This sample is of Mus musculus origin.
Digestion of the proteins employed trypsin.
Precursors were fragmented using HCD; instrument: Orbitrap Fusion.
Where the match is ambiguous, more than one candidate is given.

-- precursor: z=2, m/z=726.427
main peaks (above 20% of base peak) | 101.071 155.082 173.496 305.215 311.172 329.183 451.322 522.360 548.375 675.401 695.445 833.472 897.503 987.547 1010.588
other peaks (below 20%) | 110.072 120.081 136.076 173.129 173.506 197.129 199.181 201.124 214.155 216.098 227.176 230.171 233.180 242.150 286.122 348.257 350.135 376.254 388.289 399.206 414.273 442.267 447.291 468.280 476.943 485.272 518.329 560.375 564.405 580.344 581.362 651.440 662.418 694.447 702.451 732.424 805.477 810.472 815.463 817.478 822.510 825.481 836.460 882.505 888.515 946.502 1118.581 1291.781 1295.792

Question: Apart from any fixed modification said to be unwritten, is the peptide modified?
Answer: Yes (a TMTpro tag on K10).

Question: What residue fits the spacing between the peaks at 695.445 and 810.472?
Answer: The peaks are 115.027 apart, matching aspartate (D) with residue mass 115.027.

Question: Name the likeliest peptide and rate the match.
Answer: LSQILSDFPK[TMTpro]
Estimated confidence: 0.99
Also possible: nothing close

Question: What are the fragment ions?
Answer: 548.375 [y2], 451.322 [y1], 329.183 [b3], 897.503 [y5], 695.445 [y3], 101.071 [Imm-Q], 311.172 [b3-H2O], 305.215 [cleaved tag], 1010.588 [y6], 442.267 [b4], 810.472 [y4], 120.081 [Imm-F], 201.124 [b2], 414.273 [a4], 350.135 [internal SDF], 173.129 [a2]